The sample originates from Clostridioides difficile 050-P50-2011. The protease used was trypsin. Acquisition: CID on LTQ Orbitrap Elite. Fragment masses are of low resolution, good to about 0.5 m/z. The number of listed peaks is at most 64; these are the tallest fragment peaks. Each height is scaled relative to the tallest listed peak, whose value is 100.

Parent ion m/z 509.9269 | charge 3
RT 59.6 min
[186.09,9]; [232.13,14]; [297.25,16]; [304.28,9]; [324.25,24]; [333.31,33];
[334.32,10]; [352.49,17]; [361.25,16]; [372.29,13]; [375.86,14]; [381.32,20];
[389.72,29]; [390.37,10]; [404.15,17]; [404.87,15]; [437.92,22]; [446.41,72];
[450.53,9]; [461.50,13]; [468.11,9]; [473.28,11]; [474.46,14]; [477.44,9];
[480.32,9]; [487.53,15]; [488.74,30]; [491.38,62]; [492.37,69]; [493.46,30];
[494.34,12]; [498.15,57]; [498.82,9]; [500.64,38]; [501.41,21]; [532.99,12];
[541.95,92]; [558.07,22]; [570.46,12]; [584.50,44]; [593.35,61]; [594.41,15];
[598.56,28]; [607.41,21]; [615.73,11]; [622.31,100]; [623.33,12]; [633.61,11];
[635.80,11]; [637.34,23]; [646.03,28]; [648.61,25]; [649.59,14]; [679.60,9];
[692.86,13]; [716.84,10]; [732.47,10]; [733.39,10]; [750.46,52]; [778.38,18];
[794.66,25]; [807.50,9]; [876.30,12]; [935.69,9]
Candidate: QM[Oxidation]LTFLGQM[Oxidation]ITGR
Confidence: 99%
PTMs: oxidation on M2 and oxidation on M9; Formula: C65H110N18O20S2; Monoisotopic mass: 1526.7585 Da; Bonds covered: 8 of 12; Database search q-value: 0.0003; Neutral mass: 1526.759 Da; Order not fixed by the main ion series: Q1-L3, T4-F5, G12-R13
Labelled peaks: 232.13 y2, 297.25 y5^2+, 333.31 y3, 361.25 a3 or y6^2+, 375.86 b6^2+, 389.72 y7^2+, 446.41 y4 or y8^2+, 473.28 b4-NH3, 532.99 b9-H2O^2+, 541.95 b9^2+, 570.46 y10^2+, 593.35 y5, 594.41 y5 isotope, 598.56 b10^2+, 637.34 b5, 732.47 b6-H2O, 750.46 b6, 778.38 y7, 807.50 b7